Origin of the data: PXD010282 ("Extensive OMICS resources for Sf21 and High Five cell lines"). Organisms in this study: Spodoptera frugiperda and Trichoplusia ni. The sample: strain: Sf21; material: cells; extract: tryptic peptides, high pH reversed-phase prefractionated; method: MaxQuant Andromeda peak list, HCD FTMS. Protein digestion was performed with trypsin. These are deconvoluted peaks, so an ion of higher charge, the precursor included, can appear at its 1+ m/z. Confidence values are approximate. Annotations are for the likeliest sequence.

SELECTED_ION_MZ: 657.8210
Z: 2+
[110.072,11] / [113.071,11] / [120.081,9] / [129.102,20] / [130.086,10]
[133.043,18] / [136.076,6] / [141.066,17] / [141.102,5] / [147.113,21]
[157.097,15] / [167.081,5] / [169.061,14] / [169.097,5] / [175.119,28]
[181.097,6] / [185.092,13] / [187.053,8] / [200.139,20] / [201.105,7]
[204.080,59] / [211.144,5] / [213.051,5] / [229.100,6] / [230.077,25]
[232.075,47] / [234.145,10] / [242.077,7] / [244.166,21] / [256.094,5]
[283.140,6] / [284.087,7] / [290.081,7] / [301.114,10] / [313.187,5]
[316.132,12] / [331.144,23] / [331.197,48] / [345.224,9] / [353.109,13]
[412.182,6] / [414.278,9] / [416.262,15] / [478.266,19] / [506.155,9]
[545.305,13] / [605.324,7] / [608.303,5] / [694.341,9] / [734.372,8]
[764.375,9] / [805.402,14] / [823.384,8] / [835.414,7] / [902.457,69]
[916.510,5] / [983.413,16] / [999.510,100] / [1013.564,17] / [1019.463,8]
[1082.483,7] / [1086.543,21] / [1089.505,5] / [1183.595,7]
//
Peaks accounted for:
175.119	y1 +R
605.324	y5
734.372	y6 +E
805.402	y7 +A
902.457	y8 +P
999.510	y9 +P
1086.543	y10 +S
1183.595	y11 +P
229.100	b2 +MP
316.132	b3 +S
201.105	a2
Top candidate: MPSPPAETTVER
Match confidence: confident
Monoisotopic mass: 1313.6286 Da; Precursor mass error: -0.8 ppm; Intensity explained: 29%; Stretches of unproven order: T8-E11